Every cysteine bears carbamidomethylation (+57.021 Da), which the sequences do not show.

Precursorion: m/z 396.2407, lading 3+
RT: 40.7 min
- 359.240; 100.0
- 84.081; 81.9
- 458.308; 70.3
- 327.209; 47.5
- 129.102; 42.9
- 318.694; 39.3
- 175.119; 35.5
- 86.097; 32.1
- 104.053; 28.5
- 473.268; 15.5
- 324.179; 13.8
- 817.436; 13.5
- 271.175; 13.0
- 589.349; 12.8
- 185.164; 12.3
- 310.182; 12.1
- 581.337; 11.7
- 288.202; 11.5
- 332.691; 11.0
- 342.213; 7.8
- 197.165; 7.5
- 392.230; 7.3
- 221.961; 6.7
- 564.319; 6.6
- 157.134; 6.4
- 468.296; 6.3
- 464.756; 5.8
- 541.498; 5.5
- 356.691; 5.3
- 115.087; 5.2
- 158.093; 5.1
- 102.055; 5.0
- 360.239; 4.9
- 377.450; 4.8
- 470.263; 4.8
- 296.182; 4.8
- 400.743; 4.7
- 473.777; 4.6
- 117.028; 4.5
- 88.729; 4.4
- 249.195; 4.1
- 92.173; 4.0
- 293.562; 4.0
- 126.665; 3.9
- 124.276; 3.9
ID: KIKNNMVALR
Probability: 99%
Modifications: none | Precursor mass error: -1.1 ppm | Share of listed intensity explained: 61%
Marked peaks: 175.119 = y1, 288.202 = y2, 359.240 = y3, 458.308 = y4, 589.349 = y5, 817.436 = y7, 473.268 = y8^2, 158.093 = y1-NH3, 271.175 = y2-NH3, 342.213 = y3-NH3, 464.756 = y8-NH3^2, 581.337 = b5-NH3, 356.691 = b6-NH3^2, 84.081 = immonium K-NH3, 86.097 = immonium L/I, 104.053 = immonium M

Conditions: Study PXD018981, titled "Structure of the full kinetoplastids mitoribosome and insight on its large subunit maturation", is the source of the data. The study's record names Leishmania tarentolae and Trypanosoma cruzi cruzi. Cryo-EM study of mitoribosomes purified from the kinetoplastid parasites Leishmania tarentolae and Trypanosoma cruzi. Proteomics of the purified mitoribosome samples identifies their protein composition. The two species are analysed separately, without a treatment comparison. The protease here was trypsin. The instrument in this experiment was Q Exactive.